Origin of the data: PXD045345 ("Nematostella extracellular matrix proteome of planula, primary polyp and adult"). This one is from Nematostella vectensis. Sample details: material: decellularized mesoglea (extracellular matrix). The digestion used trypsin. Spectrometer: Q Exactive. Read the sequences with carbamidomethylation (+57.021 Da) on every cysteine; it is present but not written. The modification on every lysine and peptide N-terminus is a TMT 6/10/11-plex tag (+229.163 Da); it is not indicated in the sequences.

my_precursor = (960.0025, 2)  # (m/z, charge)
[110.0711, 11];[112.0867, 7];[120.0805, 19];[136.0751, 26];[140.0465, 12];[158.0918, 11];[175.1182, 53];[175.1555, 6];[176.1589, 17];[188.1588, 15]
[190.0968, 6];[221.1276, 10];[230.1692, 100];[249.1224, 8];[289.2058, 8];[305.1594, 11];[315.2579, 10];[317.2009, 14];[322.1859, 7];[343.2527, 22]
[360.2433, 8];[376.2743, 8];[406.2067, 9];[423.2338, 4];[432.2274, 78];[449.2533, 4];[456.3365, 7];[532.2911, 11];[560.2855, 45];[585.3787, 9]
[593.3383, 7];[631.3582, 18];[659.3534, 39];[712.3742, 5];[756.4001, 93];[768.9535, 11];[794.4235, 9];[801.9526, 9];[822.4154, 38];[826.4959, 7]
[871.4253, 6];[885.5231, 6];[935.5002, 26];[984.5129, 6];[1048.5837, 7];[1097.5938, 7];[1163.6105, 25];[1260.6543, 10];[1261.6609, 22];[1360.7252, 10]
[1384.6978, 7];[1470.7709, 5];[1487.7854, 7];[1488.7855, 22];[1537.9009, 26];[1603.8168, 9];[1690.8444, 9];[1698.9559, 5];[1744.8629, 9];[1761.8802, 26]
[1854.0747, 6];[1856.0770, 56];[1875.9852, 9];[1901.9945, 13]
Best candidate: SDQVYLLDYGLTFR [0.90]
Molecular formula: C86[13C]4H136N19[15N]O26; Theoretical neutral mass: 1918.0039 Da; Intensity explained: 64%; Bonds covered: 12 of 13
Ions assigned: 112.0867 [R-NH3 immonium]; 120.0805 [F immonium]; 136.0751 [Y immonium]; 158.0918 [y1-NH3]; 175.1182 [y1]; 221.1276 [int(TF-CO)]; 230.1692 [whole tag]; 249.1224 [int(TF)]; 289.2058 [a1]; 305.1594 [y2-NH3]; 317.2009 [b1]; 322.1859 [y2]; 406.2067 [y3-NH3]; 423.2338 [y3]; 432.2274 [b2]; 532.2911 [a3]; 560.2855 [b3]; 593.3383 [y5]; 631.3582 [a4]; 659.3534 [b4]; 756.4001 [y6]; 794.4235 [a5]; 822.4154 [b5]; 871.4253 [y7]; 935.5002 [b6]; 984.5129 [y8]; 1048.5837 [b7]; 1097.5938 [y9]; 1163.6105 [b8]; 1260.6543 [y10]; 1487.7854 [y12]